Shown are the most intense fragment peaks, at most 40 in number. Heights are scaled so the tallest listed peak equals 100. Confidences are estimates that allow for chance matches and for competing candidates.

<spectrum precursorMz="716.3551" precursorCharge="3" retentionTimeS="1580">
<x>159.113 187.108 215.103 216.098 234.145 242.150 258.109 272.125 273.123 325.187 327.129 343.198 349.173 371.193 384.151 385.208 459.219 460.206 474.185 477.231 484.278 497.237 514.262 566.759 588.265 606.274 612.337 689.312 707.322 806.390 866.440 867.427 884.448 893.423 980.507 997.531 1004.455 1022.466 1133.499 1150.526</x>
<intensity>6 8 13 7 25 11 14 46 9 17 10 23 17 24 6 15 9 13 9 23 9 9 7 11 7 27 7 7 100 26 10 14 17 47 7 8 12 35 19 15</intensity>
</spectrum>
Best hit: VDGVIQNTGIQESVTEQDSK
How sure: 99%
Alternative assignments: n/a
Modifications: none | Elemental formula: C88H147N25O37 | Calculated monoisotopic mass: 2146.0390 Da | Error: +2.1 ppm | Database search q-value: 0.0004 | Neutral mass: 2146.043 Da
Ions assigned:
ion	m/z
y6	707.322
y8	893.423
b3	272.125
y9	1022.466
y5	606.274
y7	806.390
y2	234.145
b4	371.193
a4	343.198
y4	477.231
y10-NH3	1133.499
y3	349.173
b9	884.448
internal DGVI	385.208
y10	1150.526
b9-NH3	867.427
internal QE	258.109
y4-NH3	460.206
b2	215.103
y9-H2O	1004.455
internal IQ	242.150
y10-H2O^2	566.759
b9-H2O	866.440
b5	484.278
y4-H2O	459.219
internal TEQD	474.185
b10	997.531
a2	187.108
b6	612.337
y5-H2O	588.265
b10-NH3	980.507
y6-H2O	689.312
internal NT	216.098

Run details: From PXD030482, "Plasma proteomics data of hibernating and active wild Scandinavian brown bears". The specimen is from Ursus arctos arctos. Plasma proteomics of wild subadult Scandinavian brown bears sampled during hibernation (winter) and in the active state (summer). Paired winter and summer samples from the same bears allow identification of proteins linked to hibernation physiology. Peptides were generated by digestion with trypsin. Spectra from Q Exactive HF, fragmentation method HCD.